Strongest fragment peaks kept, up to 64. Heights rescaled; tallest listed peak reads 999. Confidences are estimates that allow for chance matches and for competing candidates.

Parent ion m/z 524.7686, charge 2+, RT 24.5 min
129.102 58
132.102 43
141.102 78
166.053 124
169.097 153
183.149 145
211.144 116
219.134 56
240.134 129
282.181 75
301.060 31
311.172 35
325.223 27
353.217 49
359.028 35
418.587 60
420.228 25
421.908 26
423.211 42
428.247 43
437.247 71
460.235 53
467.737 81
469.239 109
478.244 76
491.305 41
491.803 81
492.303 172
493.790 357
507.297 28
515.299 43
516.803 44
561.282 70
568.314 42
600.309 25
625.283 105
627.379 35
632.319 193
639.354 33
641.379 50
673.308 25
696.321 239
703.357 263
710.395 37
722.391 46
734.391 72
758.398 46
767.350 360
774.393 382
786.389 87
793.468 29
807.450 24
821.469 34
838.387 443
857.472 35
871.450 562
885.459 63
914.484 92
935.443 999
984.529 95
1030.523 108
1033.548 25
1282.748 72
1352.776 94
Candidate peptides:
* LPAAAFCGWL: 99%
Modifications: none | Elemental formula: C51H73N11O11S | Precursor error: +1.4 ppm | Matched intensity: 38% | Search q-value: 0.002 | Species: Homo sapiens | Measured neutral mass: 1047.523 Da
Assignments: 132.102 y(1) | 183.149 a(2) | 211.144 b(2) | 240.134 int(PAA) | 282.181 b(3) | 311.172 int(PAAA) | 325.223 a(4) | 353.217 b(4) | 625.283 y(5) | 696.321 y(6) | 767.350 y(7) | 838.387 y(8) | 935.443 y(9)

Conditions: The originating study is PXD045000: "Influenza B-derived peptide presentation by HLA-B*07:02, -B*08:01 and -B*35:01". Sample organism: Homo sapiens. Sample conditions: strain: C1R.B*07:02; material: B-lymphoblastoid cells; genotype: transfected with HLA-B*07:02; treatment: uninfected; extract: HLA class I peptides immunopurified with W6/32 antibody; fraction: pool 6. Note that the peptides were measured with no protease digestion. The data come from Q Exactive.